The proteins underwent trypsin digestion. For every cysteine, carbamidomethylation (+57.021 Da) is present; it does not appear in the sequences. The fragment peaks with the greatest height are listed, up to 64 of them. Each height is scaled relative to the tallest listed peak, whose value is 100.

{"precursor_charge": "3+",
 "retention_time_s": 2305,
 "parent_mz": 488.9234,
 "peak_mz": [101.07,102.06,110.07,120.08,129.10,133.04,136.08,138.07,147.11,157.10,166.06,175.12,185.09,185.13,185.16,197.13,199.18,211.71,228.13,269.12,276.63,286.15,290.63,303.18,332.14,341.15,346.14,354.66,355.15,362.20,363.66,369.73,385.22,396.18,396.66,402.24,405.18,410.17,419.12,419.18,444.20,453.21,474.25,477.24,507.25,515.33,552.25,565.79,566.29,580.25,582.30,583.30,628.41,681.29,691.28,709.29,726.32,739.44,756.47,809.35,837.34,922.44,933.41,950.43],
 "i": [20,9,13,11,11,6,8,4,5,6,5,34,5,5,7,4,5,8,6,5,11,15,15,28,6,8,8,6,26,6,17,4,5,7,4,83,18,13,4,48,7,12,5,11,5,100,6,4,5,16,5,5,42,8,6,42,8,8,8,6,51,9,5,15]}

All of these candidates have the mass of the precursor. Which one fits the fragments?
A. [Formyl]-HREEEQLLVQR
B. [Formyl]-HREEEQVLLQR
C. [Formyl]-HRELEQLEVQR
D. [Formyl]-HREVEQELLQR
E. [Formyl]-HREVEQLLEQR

Choose A, [Formyl]-HREEEQLLVQR. b and y ion matches: 14 for A, 11 for B, 4 for C, 3 for D and 3 for E.

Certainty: 0.90
Peak labels: 175.12 [y1]; 303.18 [y2]; 402.24 [y3]; 515.33 [y4]; 628.41 [y5]; 756.47 [y6]; 166.06 [b1]; 580.25 [b4]; 290.63 [b4(2+)]; 709.29 [b5]; 355.15 [b5(2+)]; 837.34 [b6]; 419.18 [b6(2+)]; 950.43 [b7]; 286.15 [y2-NH3]; 385.22 [y3-NH3]; 739.44 [y6-NH3]; 691.28 [b5-H2O]; 346.14 [b5-H2O(2+)]; 410.17 [b6-H2O(2+)]; 933.41 [b7-NH3]; 138.07 [a1]; 552.25 [a4]; 681.29 [a5]; 809.35 [a6]; 922.44 [a7]; 228.13 [internal VQ]; 101.07 [Imm-Q]; 102.06 [Imm-E]; 110.07 [Imm-H]